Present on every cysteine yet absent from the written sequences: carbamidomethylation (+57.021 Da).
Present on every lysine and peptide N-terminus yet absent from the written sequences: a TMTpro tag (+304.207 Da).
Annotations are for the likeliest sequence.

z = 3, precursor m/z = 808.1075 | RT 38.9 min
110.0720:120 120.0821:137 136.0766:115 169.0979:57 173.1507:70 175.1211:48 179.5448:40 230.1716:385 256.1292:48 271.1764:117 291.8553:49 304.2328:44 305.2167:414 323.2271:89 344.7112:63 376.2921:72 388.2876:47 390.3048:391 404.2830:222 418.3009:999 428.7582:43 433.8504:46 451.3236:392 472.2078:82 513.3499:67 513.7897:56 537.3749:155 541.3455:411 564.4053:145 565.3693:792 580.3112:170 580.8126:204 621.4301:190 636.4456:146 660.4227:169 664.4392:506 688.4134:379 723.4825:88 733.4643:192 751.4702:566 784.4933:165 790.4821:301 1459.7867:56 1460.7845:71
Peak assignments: 451.3236 = y1 +K, 564.4053 = y2 +L, 621.4301 = y3 +G, 784.4933 = y4 +Y, 404.2830 = b1 +V, 541.3455 = b2 +H, 271.1764 = b2++, 688.4134 = b3 +F, 344.7112 = b3++, 428.7582 = b5++ +PA, 580.3112 = b8++ +STD, 513.7897 = b7-H2O++, 376.2921 = a1, 513.3499 = a2, 660.4227 = a3, 256.1292 = int. PAS, 472.2078 = int. PASTD, 110.0720 = immonium H, 120.0821 = immonium F, 136.0766 = immonium Y, 305.2167 = intact tag, 580.8126 = b8++ isotope
Best match: VHFPASTDYSTQYGLK
Reliability: firm
Modifications: only the fixed ones; Molecular formula: C99[13C]14H170N22[15N]4O32; Error: +7.5 ppm; Matched intensity: 42%; Cleavages seen: 9 of 15; From protein: Plakophilin-4 (Pkp4, Q68FH0); Residues: 1146-1161; Protein's organism: Mus musculus; Order taken from the database: P4-A5, S6-D8, Y9-Q12

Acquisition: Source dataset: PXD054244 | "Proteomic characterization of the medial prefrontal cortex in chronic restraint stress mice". The sample originates from Mus musculus. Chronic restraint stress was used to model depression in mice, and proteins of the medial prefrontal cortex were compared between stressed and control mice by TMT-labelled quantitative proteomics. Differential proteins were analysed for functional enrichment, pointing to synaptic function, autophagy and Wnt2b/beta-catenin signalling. Experimental condition: material: medial prefrontal cortex. The sample was digested using trypsin. MS/MS acquired on Orbitrap Fusion Lumos.